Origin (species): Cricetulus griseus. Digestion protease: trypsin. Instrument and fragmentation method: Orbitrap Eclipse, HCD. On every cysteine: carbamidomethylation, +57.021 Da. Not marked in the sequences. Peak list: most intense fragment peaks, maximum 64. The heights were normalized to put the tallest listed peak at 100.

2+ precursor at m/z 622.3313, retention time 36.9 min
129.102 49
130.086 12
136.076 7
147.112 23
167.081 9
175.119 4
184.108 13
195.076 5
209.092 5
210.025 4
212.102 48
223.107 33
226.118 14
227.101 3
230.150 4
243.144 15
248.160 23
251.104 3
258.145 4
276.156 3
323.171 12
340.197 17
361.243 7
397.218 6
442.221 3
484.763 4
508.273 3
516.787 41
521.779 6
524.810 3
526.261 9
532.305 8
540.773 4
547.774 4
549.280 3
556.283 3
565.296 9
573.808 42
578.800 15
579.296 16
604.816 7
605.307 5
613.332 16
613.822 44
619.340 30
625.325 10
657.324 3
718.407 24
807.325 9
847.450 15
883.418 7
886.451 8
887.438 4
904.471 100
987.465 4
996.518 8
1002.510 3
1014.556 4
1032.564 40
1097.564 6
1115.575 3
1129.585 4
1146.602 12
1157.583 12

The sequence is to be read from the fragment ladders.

Neutral mass 1242.648 Da (precursor m/z 622.3313, 2+).

Reading from the C-terminal end, the y series starts at water plus a proton (19.018):
y1 147.112: +128.094 = K
y2 248.160: +101.048 = T
y3 361.243: +113.083 = L/I
y5 532.305: +171.062 = perhaps G + N (order unknown)
y6 619.340: +87.035 = S
y7 718.407: +99.067 = V
y8 847.450: +129.043 = E
y9 904.471: +57.021 = G
y10 1032.564: +128.093 = K
y11 1146.602: +114.038 = N
Going from the last y ion to the whole peptide (MH+): 97.05 = P

b ions: N-terminus first, starting mass one proton (1.007):
b2 212.102: +211.095 = perhaps N + P (order unknown)
b3 340.197: +128.095 = K
b4 397.218: +57.021 = G
b5 526.261: +129.043 = E
b6 625.325: +99.064 = V
b? 883.418: +258.093 = a mass that would fit E + E
b? 1097.564: +214.146 = perhaps L/I + T (order unknown)
Gap between the last b ion and the whole peptide (MH+, less water): 128.08 = K

These singly charged ions give only part of the sequence: PNKGEVS[gap 171.062]LTK. Each L may be isoleucine.

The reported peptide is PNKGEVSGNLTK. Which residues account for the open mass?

GN accounts for the 171.062 gap (calc. 171.064).
Calculated mass 1242.657 Da; observed 1242.648 Da.

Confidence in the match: confident
Labelled peaks: y9+ (904.471); y1-H2O+ (129.102); b2+ (212.102); precursor-NH3++ (613.822); y11++ (573.808); y10++ (516.787); y10+ (1032.564); y6+ (619.340); y7+ (718.407); y2+ (248.160); y1+ (147.112); b3+ (340.197); precursor-H2O++ (613.332); y8+ (847.450); internal NK (243.144); a2+ (184.108); y1-NH3+ (130.086); y11+ (1146.602); b3-NH3+ (323.171); b6+ (625.325); y11-NH3++ (565.296); b5+ (526.261); y5+ (532.305); b9+ (883.418); y3+ (361.243); b4+ (397.218); b11+ (1097.564); b2-NH3+ (195.076); y9-NH3+ (887.438); y2-H2O+ (230.150); y10-H2O+ (1014.556); y11-NH3+ (1129.585); b11-NH3++ (540.773); b11++ (549.280); y10-NH3++ (508.273)